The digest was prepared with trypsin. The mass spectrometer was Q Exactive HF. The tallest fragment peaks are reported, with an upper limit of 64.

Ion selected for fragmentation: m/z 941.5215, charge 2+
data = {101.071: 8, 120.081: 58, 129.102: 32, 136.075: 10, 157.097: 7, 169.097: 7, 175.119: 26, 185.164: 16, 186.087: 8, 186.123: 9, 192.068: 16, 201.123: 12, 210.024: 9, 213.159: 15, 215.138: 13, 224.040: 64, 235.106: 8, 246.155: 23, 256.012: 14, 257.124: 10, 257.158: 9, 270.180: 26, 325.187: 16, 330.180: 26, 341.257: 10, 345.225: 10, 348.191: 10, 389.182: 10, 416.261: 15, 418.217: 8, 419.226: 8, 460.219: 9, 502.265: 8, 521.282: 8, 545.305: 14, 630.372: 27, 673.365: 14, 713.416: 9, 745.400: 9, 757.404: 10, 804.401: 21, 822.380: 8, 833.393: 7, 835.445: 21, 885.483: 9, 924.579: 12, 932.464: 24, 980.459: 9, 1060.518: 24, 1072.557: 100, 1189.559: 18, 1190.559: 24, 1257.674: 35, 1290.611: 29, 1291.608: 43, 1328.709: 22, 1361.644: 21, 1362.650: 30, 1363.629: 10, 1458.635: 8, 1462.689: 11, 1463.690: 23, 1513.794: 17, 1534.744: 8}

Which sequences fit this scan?
IVGVGQAGKPMVDVIGWR
Probability: 99%

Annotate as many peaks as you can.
{"175.12": "y1", "418.22": "y3", "630.37": "y5", "745.40": "y6", "1072.56": "y9", "1257.67": "y11", "1328.71": "y12", "1513.79": "y14", "757.40": "y14²⁺", "835.45": "y16²⁺", "213.16": "b2", "270.18": "b3", "185.16": "a2", "257.12": "internal GQA", "257.16": "internal AGK", "101.07": "imm Q"}

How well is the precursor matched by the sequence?
Using the theoretical m/z of 941.5220, one obtains an error of -0.5 ppm.